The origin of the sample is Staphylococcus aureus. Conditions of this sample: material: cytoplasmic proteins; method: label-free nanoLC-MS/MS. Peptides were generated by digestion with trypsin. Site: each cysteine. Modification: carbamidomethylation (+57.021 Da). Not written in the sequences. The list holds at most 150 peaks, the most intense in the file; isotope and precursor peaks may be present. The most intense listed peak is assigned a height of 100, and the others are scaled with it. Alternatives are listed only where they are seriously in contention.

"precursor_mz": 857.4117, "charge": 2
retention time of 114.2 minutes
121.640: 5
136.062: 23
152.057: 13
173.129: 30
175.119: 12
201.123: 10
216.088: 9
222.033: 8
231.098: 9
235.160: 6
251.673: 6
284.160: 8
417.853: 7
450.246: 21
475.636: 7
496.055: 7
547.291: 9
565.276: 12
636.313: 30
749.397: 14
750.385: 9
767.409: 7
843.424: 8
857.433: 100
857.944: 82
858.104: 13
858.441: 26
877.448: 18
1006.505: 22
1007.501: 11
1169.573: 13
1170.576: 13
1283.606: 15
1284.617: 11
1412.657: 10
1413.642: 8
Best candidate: SLTENYEQIADFQR (near certain)
Chemical formula: C74H112N20O27
Explained intensity: 42%
Backbone bonds with an ion: 11 of 13
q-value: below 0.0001
Order not fixed by the main ion series: S1-L2, F12-Q13
Peak labels:
173.129: a2
175.119: y1
201.123: b2
231.098: internal TE
284.160: b3-H2O
450.246: y3
565.276: y4
636.313: y5
749.397: y6
877.448: y7
1006.505: y8
1007.501: y8 13C
1169.573: y9
1170.576: y9 13C
1283.606: y10
1284.617: y10 13C
1412.657: y11